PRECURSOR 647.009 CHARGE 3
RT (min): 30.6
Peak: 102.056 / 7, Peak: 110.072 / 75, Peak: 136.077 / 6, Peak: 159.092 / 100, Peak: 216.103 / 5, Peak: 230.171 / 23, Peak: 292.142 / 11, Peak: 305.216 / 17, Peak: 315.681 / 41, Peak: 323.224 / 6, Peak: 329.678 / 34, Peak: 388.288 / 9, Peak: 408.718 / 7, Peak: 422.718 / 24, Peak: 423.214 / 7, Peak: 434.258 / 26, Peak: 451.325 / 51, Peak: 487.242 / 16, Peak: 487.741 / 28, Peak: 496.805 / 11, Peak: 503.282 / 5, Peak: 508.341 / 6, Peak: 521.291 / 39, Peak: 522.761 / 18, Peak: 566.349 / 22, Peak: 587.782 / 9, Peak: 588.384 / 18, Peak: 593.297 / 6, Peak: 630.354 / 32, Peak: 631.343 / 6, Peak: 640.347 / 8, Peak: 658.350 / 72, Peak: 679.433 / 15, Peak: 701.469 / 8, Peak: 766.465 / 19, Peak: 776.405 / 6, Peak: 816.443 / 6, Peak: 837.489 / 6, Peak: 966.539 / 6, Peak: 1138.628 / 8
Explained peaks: 451.325 = y_1; 566.349 = y_2; 679.433 = y_3; 766.465 = y_4; 966.539 = y_6; 434.258 = b_1; 521.291 = b_2; 658.350 = b_3; 329.678 = b_3 2+; 422.718 = b_4 2+; 487.242 = b_5 2+; 522.761 = b_6 2+; 503.282 = b_2-H2O; 630.354 = a_3; 102.056 = E immonium; 110.072 = H immonium; 159.092 = W immonium; 305.216 = cleaved tag
Proposed peptide: [TMTpro]-ESHWEAESLDK[TMTpro] [99%]
Modifications: a TMTpro tag on the N-terminus and a TMTpro tag on K11 | Explained intensity: 71% | Cleavages seen: 10 of 10 | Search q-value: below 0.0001 | Taxon: Mus musculus | Residues the ladder does not order: none

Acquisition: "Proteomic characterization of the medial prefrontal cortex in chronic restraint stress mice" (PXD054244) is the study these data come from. Taxonomy: Mus musculus. Sample conditions: material: medial prefrontal cortex. The proteins were cleaved with trypsin. The mass spectrometer was Orbitrap Fusion Lumos.